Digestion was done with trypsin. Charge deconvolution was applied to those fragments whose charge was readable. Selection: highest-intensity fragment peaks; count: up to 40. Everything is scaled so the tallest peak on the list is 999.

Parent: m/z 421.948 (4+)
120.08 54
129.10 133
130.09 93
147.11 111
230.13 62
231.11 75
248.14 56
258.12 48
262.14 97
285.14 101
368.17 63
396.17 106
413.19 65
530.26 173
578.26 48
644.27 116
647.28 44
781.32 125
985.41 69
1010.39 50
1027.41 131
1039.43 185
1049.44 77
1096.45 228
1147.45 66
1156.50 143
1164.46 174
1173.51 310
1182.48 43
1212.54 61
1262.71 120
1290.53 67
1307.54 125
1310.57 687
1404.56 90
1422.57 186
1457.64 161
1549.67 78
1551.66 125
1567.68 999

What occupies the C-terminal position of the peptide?
Lysine, written K.

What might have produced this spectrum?
VQFHQERDDGPNDK [99%]

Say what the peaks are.
y1 (147.11), y2 (262.14), y5 (530.26), y10 (1173.51), y11 (1310.57), y12 (1457.64), b10 (1212.54), y1-H2O (129.10), y1-NH3 (130.09), y10-NH3 (1156.50), y11-NH3²⁺ (647.28), y13-H2O (1567.68), internal-FH (285.14), internal-QFH (413.19), imm F (120.08)